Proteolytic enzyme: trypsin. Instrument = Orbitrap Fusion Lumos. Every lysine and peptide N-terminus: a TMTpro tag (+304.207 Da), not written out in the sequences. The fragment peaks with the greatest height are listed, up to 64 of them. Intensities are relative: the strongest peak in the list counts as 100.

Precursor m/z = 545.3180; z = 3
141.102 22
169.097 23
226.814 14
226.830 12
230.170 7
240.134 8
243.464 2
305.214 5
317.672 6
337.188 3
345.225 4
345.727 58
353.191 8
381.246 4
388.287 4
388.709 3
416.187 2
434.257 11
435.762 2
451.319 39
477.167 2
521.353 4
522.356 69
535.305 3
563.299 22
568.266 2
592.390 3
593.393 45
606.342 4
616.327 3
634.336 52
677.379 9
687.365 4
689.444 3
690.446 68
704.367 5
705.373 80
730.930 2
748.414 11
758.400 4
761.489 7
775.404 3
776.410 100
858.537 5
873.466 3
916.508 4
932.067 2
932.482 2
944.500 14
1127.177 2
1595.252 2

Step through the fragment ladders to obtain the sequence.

The precursor, m/z 545.3180 with charge state 3+, has neutral mass 1632.932 Da.

The y ladder begins at 19.018 (water plus a proton) and is read from the C-terminus:
y1 451.319: +432.301 = K(+304.21)
y2 522.356: +71.037 = A
y3 593.393: +71.037 = A
y4 690.446: +97.053 = P
y5 761.489: +71.043 = A
y6 858.537: +97.048 = P
Whole peptide (MH+) minus the last y ion: 775.40 = an unresolved gap

Here is the b series, read from the N-terminus and starting from a proton (1.007):
b1 434.257: +433.250 = perhaps E, after taking off the terminal +304.21
b2 563.299: +129.042 = E
b3 634.336: +71.037 = A
b4 705.373: +71.037 = A
b5 776.410: +71.037 = A
b6 873.466: +97.056 = P
b7 944.500: +71.034 = A

What the steps support is [433.250 Da]EAAAPAPAAK; they leave the rest open.

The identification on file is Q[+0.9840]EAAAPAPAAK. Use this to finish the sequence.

433.250: [+304.2071]-Q[+0.9840], 433.250 by calculation
The whole peptide comes to 1632.933 Da, against 1632.932 measured.

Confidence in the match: 99%
Peaks accounted for:
y1 451.319
y2 522.356
y3 593.393
y4 690.446
y4++ 345.727
y5 761.489
y5++ 381.246
y6 858.537
b1 434.257
b2 563.299
b3 634.336
b4 705.373
b5 776.410
b6 873.466
b7 944.500
b3-H2O 616.327
b4-H2O 687.365
b5-H2O 758.400
a2 535.305
a3 606.342
a4 677.379
a5 748.414
a7 916.508
AP-CO internal 141.102
AP internal 169.097
AAP internal 240.134
APAP internal 337.188
intact tag 305.214